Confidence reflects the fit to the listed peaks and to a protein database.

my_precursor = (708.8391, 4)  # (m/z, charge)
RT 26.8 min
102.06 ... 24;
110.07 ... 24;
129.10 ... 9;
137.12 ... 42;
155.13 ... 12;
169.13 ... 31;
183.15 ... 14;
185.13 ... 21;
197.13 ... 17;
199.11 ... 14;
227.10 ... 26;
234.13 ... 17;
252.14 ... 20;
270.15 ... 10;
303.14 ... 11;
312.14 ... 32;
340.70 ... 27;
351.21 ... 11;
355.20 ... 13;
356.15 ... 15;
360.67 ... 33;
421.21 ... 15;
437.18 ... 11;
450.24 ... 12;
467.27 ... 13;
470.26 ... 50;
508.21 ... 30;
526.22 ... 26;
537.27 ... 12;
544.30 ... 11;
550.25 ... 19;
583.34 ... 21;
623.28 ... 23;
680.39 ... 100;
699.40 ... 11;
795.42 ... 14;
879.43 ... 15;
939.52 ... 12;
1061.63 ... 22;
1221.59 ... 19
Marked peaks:
- 102.06: imm(E)
- 110.07: imm(H)
- 185.13: y1
- 199.11: int PT
- 227.10: int PE
- 252.14: int DK[Label:13C(6)15N(2)]
- 303.14: b6-H2O²⁺
- 312.14: b6²⁺
- 340.70: y6²⁺
- 356.15: int PEE
- 360.67: b7²⁺
- 421.21: int PPPE
- 437.18: b4-H2O
- 450.24: int PTDK[Label:13C(6)15N(2)]
- 470.26: y4
- 508.21: b5-H2O
- 526.22: b5
- 537.27: int PTDK[Label:13C(6)15N(2)]S
- 550.25: int PPPEE
- 583.34: y5
- 623.28: b6
- 680.39: y6
- 795.42: y7
- 879.43: y16²⁺
- 1221.59: y11
Sequences that fit:
- SEHTAPPPEEPTDK[Label:13C(6)15N(2)]SPEAEDPLGVER[Label:13C(6)15N(4)] (prob. 90%)
Modified residues: a heavy SILAC label on K14 and a heavy SILAC label on R26
Chemical formula: C107[13C]12H184N26[15N]6O47
Calculated monoisotopic mass: 2831.3216 Da
Share of listed intensity explained: 71%
Protein match: Zinc finger protein 512B (ZNF512B, Q96KM6)
Position in protein: 651-676
Species: Homo sapiens

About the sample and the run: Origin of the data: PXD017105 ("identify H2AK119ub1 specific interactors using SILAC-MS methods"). The sample analysed here came from Homo sapiens. Experimental condition: strain: HEK293T; material: nuclear extract pull-down; extract: mononucleosome pull-down, in-gel digest; bait: H2AK119ub1 mononucleosome and unmodified H2A mononucleosome mixed. Proteins were subjected to digestion with trypsin. Acquisition details: instrument Q Exactive, fragmentation HCD.